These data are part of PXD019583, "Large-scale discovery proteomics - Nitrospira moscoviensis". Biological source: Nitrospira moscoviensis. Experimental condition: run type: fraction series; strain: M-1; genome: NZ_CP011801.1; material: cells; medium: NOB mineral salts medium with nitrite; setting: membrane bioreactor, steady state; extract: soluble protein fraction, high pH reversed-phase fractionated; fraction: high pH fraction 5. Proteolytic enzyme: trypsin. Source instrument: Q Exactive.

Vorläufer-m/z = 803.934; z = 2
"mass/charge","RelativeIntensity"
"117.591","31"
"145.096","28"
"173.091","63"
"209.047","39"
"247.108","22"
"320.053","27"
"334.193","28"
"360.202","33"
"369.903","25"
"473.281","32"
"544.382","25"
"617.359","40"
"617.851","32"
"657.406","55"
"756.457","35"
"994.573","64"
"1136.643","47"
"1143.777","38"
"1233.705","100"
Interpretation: TASNPAATHVAIIGAGR
Confidence in the match: probable, 90%
Other candidates: nothing close
Mods: none
Formula: C68H115N23O22
Intensity explained: 60%
Cleavages seen: 7 of 16
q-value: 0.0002
Source protein: Putative Histidine kinase with N-terminal NAD-binding region (NITMOv2_0123, A0A0K2G6J5)
Precursor neutral mass: 1605.853 Da
Order not fixed by the main ion series: T1-A2, S3-N4, T8-V10, A11-I12, G14-R17
Fragment annotation: 360.202 y4; 473.281 y5 +I; 657.406 y7 +AI; 994.573 y10 +THV; 1136.643 y12 +AA; 1233.705 y13 +P; 617.359 y13++; 173.091 b2 +TA; 145.096 a2